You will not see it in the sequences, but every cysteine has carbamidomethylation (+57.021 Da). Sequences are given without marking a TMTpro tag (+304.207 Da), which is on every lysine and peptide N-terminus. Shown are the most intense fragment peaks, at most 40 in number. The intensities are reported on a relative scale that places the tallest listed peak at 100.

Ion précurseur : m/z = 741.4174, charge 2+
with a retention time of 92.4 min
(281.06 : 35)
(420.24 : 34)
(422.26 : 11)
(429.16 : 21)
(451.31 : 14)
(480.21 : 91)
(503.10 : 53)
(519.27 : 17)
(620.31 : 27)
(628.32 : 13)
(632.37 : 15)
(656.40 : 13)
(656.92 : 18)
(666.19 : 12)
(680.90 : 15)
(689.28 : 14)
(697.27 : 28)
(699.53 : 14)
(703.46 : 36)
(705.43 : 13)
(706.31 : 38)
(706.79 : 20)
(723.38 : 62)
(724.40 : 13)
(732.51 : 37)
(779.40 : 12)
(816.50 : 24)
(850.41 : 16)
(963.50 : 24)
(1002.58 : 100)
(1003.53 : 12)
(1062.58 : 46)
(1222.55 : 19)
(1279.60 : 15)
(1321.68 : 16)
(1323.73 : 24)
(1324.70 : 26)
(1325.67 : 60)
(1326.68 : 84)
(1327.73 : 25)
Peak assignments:
b7+	1002.58
y4+	480.21
y10+	1062.58
parent-H2O++	732.51
b4+	703.46
b1+	420.24
b5+	816.50
y9+	963.50
b2+	519.27
y8+	850.41
b3+	632.37
y6+	666.19
y7+	779.40
b7+ isotope	1003.53
Rank 1: DVLAIADSFAR
Conf.: confident, 99%
Not ruled out: -
Modified residues: only the fixed ones | Precursor error: -0.5 ppm | Intensity explained: 41% | Protein match: Putative fatty acid-CoA ligase (KY5_6124c, A0A291QHR3) | Protein positions: 224-234 | Precursor neutral mass: 1480.820 Da | Residues the ladder does not order: A6-D7, S8-R11

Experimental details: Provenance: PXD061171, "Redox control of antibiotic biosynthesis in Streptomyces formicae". Species of origin: Streptomyces formicae. Recorded for this sample: material: whole-cell biomass; medium: SFM agar; time: 5 days growth. Proteins were cut into peptides with trypsin. Peptides were fragmented with CID and the spectra were recorded on Orbitrap Eclipse. Expect fragment mass errors of up to 0.5 m/z.